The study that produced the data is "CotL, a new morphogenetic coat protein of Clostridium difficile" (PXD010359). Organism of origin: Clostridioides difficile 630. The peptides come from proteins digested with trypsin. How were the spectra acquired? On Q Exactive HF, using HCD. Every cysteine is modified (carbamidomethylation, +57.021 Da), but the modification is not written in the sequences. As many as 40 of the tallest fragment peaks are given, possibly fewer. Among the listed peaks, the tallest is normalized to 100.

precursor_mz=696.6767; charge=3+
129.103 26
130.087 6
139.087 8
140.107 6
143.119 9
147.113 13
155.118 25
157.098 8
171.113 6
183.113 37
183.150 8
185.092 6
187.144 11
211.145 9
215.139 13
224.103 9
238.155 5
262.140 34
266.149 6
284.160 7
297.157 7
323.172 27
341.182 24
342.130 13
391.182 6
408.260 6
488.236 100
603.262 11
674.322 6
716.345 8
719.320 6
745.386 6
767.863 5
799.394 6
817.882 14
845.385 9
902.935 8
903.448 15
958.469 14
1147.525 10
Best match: [+26.0157]-VGTGLTADCTKLEIDPEDK
Confidence: 85%
Not ruled out: -
Calculated mass: 2087.0093 Da; Mass error: -0.5 ppm; Matched intensity: 78%; Bonds covered: 13 of 18; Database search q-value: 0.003; Source protein: Alpha-subunit of electron transfer flavoprotein (etfA1, Q188I8); Location: 121-139; Precursor neutral mass: 2087.008 Da; Order not fixed by the main ion series: V1-G2, T6-D8, C9-K11
Fragment annotation:
129.103 26 y1-H2O
130.087 6 y1-NH3
139.087 8 none
140.107 6 none
143.119 9 internal-GL-CO
147.113 13 y1
155.118 25 a2
157.098 8 none
171.113 6 internal-GL
183.113 37 b2
183.150 8 none
185.092 6 none
187.144 11 internal-LT-CO
211.145 9 none
215.139 13 internal-LT
224.103 9 none
238.155 5 none
262.140 34 y2
266.149 6 b3-H2O
284.160 7 b3
297.157 7 none
323.172 27 b4-H2O
341.182 24 b4
342.130 13 internal-DPE
391.182 6 y3
408.260 6 none
488.236 100 y4
603.262 11 y5
674.322 6 y11²⁺
716.345 8 y6
719.320 6 none
745.386 6 none
767.863 5 none
799.394 6 none
817.882 14 y14²⁺
845.385 9 y7
902.935 8 y16²⁺
903.448 15 none
958.469 14 y8
1147.525 10 none